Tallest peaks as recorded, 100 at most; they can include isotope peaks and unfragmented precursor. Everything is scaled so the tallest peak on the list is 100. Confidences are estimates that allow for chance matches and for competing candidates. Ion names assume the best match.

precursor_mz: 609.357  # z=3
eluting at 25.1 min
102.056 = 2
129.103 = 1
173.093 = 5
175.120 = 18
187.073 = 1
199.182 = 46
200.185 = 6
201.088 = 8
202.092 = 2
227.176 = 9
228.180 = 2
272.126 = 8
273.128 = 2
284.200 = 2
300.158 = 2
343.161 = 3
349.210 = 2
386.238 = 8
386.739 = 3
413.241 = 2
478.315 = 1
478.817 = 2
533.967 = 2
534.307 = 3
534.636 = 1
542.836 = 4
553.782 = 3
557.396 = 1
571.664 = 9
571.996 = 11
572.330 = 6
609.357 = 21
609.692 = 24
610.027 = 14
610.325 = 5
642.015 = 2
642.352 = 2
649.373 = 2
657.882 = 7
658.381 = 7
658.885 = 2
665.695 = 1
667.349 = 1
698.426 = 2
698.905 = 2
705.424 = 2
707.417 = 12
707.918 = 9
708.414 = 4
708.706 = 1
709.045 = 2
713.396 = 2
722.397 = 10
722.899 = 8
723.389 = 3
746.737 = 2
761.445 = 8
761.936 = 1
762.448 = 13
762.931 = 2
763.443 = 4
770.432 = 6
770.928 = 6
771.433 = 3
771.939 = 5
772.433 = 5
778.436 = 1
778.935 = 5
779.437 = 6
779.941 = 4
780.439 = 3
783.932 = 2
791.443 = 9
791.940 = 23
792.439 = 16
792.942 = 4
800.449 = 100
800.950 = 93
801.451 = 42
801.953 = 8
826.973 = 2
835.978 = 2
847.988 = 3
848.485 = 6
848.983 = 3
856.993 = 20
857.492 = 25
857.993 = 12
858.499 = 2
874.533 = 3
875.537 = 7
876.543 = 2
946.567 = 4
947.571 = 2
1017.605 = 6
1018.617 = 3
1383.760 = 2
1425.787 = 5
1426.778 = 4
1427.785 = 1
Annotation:
- y13^2, 800.45
- y13^2 isotope, 800.95
- a2, 199.18
- y13^2 2nd isotope, 801.45
- y14^2 isotope, 857.49
- prec^3 isotope, 609.69
- y13-NH3^2, 791.94
- prec^3, 609.36
- y14^2, 856.99
- y1, 175.12
- y13-NH3^2 isotope, 792.44
- prec^3 2nd isotope, 610.03
- y11^2, 707.42
- y14^2 2nd isotope, 857.99
- y14^3 isotope, 572.00
- y14^3, 571.66
- b2, 227.18
- y13-H2O^2, 791.44
- y11^2 isotope, 707.92
- y13^2 3rd isotope, 801.95
- y10^2, 657.88
- y10^2 isotope, 658.38
- a2 isotope, 200.19
- y14-NH3^2, 848.49
- y14^3 2nd isotope, 572.33
- y13-NH3^2 2nd isotope, 792.94
- y11^2 2nd isotope, 708.41
- y8^2, 542.84
- y14-NH3^2 isotope, 848.98
- y14-H2O^2, 847.99
- y13^3, 533.97
- y10-NH3^2, 649.37
- y10^2 2nd isotope, 658.89
- y11-NH3^2, 698.91
- b4, 413.24
- internal-IGE, 300.16
- y14^2 3rd isotope, 858.50
- immonium E, 102.06
- y12-H2O^2, 762.93
- b3, 284.20
- b2 isotope, 228.18
- y7^2, 478.32
- y4, 557.40
- internal-GE, 187.07
Leading candidate: IIGEVTEERLEILRR
ID confidence: 99%
Elemental formula: C79H140N24O25; Intensity explained: 74%; Cleavages seen: 9 of 14; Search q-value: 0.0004; Protein match: GMP synthase [glutamine-hydrolyzing] (guaA, A0A4P6HKK7); Observed mass: 1825.049 Da

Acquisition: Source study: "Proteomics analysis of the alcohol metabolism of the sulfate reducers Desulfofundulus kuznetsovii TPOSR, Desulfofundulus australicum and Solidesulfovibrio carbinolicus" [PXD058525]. Label-free proteomics of sulfate-reducing bacteria grown on different alcohols as electron donors, with lactate as a non-alcohol control, to identify the alcohol dehydrogenases and aldehyde oxidoreductases used. Desulfofundulus kuznetsovii TPOSR was grown on methanol, ethanol, propanediols, butanol, pentanol and heptanol, with and without cobalt and vitamin B12. Desulfofundulus australicum and Solidesulfovibrio carbinolicus were grown on methanol, ethanol and lactate, in biological triplicates. Recorded for this sample: material: cells; genotype: wild type; treatment: electron donor: ethanol; dose: 20 mM; medium: sulfate basal medium with cobalt and vitamin B12; time: mid-exponential phase. The digesting enzyme was trypsin. The peptide ions were fragmented by HCD; the mass spectrometer was Orbitrap Exploris 480.